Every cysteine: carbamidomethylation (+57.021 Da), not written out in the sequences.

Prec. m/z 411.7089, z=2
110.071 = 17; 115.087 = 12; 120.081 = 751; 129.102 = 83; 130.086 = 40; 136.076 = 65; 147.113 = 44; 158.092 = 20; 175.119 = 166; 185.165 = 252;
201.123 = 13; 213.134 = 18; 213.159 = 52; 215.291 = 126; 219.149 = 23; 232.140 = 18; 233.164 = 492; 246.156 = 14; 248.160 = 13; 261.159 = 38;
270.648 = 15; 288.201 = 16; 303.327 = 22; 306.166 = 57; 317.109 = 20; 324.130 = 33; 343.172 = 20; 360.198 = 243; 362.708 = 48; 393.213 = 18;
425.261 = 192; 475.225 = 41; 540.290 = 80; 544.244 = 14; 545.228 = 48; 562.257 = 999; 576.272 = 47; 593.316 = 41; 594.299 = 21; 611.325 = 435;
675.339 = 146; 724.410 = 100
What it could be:
1. FISDNAR	0.99
PTMs: none; Monoisotopic mass: 821.4032 Da; Protein: Dihydroorotase (pyrC, B9L714); Position in protein: 274-280; Measured neutral mass: 821.403 Da; Order taken from the database: none
Marked peaks: 120.08: immonium F; 158.09: y1-17; 175.12: y1; 201.12: internal-IS; 233.16: a2; 246.16: y2; 261.16: b2; 317.11: internal-SDN; 343.17: y3-17; 360.20: y3; 475.23: y4; 544.24: y5-18; 545.23: y5-17; 562.26: y5; 675.34: y6
Another precursor seems to contribute: VIADHIR, charge 2, m/z 412.24; its peaks: 213.16: b2; 288.20: y2; 425.26: y3; 540.29: y4; 611.33: y5; 724.41: y6

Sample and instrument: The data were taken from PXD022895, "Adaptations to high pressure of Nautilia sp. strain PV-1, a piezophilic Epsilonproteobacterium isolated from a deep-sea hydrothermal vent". Source organism: Nautilia sp. PV-1. Recorded for this sample: strain: PV-1; material: cells; genome: NZ_CP026530. Proteins were subjected to digestion with trypsin. These spectra were measured on Q Exactive HF.